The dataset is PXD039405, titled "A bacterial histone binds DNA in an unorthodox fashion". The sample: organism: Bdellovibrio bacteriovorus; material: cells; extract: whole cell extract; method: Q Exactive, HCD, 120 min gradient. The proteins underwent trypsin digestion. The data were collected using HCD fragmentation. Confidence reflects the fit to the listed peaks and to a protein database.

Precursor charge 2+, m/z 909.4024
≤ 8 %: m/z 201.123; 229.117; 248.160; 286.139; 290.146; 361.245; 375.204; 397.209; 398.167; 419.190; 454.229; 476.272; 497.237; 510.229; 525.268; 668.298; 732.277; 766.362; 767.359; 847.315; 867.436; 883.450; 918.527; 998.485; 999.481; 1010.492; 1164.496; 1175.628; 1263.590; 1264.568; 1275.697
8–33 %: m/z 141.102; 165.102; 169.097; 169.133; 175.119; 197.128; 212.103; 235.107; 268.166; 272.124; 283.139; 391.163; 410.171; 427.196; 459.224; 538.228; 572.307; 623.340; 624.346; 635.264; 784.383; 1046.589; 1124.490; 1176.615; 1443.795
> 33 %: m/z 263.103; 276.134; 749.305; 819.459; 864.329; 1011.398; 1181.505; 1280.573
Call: FDFQVGLFN(+0.98)NSEEDR, 0.99
Modifications: deamidation on N9; Elemental formula: C80H112N20O29; Monoisotopic mass: 1816.7904 Da; Cleavages seen: 12 of 14; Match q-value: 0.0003; Protein match: Flagellin (fliC5, Q6H8R3); Species: Bdellovibrio bacteriovorus; Neutral mass: 1816.790 Da; Order not shown by the fragments: F1-D2, S11-E12
Assignments:
y1: 175.119
a2: 235.107
b2: 263.103
internal FQ: 276.134
y2: 290.146
internal FQV: 375.204
internal DFQ: 391.163
b3: 410.171
y3: 419.190
b4: 538.228
y5: 635.264
y6-NH3: 732.277
y6: 749.305
y7-NH3: 847.315
y7: 864.329
y8: 1011.398
y9: 1124.490
y10: 1181.505
y11: 1280.573